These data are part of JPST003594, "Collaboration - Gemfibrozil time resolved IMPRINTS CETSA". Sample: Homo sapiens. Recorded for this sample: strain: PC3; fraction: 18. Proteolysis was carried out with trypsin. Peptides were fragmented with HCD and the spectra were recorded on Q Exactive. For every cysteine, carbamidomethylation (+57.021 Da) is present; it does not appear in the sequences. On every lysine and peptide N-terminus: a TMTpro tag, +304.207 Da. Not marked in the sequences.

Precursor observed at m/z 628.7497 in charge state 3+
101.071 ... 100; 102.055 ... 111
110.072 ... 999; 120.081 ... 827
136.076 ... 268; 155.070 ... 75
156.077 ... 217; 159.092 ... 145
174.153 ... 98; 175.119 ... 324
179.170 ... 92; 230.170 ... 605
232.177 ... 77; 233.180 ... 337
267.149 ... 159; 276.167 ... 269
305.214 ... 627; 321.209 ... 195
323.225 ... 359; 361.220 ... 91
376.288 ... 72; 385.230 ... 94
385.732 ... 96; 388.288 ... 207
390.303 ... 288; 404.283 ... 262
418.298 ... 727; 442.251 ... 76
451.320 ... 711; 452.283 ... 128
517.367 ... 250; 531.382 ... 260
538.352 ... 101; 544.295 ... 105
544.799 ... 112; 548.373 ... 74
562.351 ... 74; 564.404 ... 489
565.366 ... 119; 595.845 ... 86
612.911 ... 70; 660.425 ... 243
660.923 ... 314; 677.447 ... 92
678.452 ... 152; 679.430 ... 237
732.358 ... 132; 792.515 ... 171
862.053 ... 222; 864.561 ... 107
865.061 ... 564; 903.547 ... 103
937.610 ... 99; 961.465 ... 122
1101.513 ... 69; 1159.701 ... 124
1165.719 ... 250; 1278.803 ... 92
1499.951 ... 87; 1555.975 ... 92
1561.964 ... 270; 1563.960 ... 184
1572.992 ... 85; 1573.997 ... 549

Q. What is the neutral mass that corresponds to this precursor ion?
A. A neutral mass of 1883.227 Da follows from (m/z − 1.00728) × 3.

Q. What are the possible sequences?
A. LIEKLDIK (confidence 0.99)

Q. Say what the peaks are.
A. imm E (102.055), cleaved tag (305.214), a1 (390.303), b1 (418.298), y1 (451.320), b2 (531.382), b4-NH3++ (538.352), y2 (564.404), y5++ (612.911), b3 (660.425), b6++ (660.923), y3 (679.430), y4 (792.515)

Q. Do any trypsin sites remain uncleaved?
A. 1 altogether: after K4.

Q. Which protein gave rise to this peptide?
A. Elongation factor 2 (EEF2, P13639), residues 315 to 322.

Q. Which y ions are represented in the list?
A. y1, y2, y3, y4 and y5.